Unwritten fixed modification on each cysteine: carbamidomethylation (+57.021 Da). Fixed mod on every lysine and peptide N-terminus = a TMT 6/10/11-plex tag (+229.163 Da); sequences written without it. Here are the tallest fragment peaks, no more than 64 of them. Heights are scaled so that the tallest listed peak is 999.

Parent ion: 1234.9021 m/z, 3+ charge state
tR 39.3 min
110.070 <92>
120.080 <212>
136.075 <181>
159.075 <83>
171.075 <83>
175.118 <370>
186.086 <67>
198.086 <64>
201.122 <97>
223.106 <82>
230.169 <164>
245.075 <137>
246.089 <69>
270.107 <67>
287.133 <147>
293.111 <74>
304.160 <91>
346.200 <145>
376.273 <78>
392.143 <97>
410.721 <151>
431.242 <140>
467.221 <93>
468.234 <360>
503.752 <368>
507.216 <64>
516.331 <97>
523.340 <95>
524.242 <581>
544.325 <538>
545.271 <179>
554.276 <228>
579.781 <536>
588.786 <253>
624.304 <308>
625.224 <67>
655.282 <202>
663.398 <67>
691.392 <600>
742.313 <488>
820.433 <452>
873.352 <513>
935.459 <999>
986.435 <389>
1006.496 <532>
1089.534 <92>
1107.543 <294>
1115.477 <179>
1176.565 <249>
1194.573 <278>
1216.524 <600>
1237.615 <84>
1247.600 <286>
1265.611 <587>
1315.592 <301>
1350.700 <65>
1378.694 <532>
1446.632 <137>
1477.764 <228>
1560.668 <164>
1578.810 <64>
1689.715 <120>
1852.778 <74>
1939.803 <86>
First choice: SNLFEDATSALVTGQSYENMVTEIMSMGYER
How sure: secure, 99%
Mods: only the fixed ones | Elemental formula: C155[13C]4H249N38[15N]O56S3 | Precursor error: -6.9 ppm | Share of listed intensity explained: 79% | Neutral mass: 3701.684 Da | Order not shown by the fragments: S1-N2, G14-Q15
Fragment ions:
- 175.118: y1
- 304.160: y2
- 467.221: y3
- 524.242: y4
- 655.282: y5
- 742.313: y6
- 873.352: y7
- 986.435: y8
- 1115.477: y9
- 1216.524: y10
- 1315.592: y11
- 1446.632: y12
- 1560.668: y13
- 1689.715: y14
- 1852.778: y15
- 1939.803: y16
- 431.242: b2
- 544.325: b3
- 691.392: b4
- 820.433: b5
- 935.459: b6
- 1006.496: b7
- 1107.543: b8
- 1194.573: b9
- 1265.611: b10
- 1378.694: b11
- 1477.764: b12
- 1578.810: b13
- 287.133: y2-NH3
- 507.216: y4-NH3
- 1089.534: b8-H2O
- 1176.565: b9-H2O
- 1247.600: b10-H2O
- 516.331: a3
- 663.398: a4
- 1237.615: a10
- 1350.700: a11
- 159.075: int(SA)
- 186.086: int(GQ)
- 201.122: int(VT)
- 245.075: int(ED)
- 246.089: int(NM)
- 293.111: int(YE)
- 392.143: int(FED)
- 120.080: imm F
- 136.075: imm Y
- 230.169: intact tag

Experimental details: Peptides were generated by digestion with trypsin. How were the ions fragmented? By HCD.